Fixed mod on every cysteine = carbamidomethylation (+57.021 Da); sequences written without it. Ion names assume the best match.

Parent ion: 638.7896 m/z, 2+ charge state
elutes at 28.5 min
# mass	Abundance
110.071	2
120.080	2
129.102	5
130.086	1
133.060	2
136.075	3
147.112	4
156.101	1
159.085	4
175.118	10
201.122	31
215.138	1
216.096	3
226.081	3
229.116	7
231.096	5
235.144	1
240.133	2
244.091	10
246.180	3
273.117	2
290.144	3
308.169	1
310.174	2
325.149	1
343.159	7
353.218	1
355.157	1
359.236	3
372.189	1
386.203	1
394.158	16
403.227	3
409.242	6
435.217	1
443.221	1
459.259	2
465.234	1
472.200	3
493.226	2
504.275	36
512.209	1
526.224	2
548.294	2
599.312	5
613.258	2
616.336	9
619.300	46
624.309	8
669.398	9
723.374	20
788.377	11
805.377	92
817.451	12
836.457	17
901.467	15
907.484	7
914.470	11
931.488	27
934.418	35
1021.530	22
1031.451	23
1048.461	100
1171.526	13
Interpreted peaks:
175.118  y1 +R
290.144  y2 +D
403.227  y3 +I
504.275  y4 +T
619.300  y5 +D
805.377  y6 +W
934.418  y7 +E
1048.461  y8 +N
229.116  b2 +DI
343.159  b3 +N
472.200  b4 +E
273.117  y2-NH3
386.203  y3-NH3
325.149  b3-H2O
201.122  a2
215.138  int TI
216.096  int NE-CO
226.081  int NE-H2O
244.091  int NE
Ranking:
* DINEWDTIDR	0.99
PTMs: none
Chemical formula: C54H81N15O21
Mass error: -6.7 ppm
Share of listed intensity explained: 58%
Backbone bonds with an ion: 8 of 9
Protein match: assimilatory sulfite reductase (ferredoxin) (PPAR00522_LOCUS3157, A0A7S0UMK6)
Position in protein: 474-483
Order not fixed by the main ion series: D1-I2

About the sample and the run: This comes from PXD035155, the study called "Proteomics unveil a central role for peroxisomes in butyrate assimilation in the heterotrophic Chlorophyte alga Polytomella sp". This one is from Polytomella sp. SAG 198.80. Conditions of this sample: strain: SAG 198.80; material: cells; medium: HAP medium with acetate (1 gC/L); time: exponential growth phase. Protease for the digest: trypsin. MS instrument: Q Exactive HF.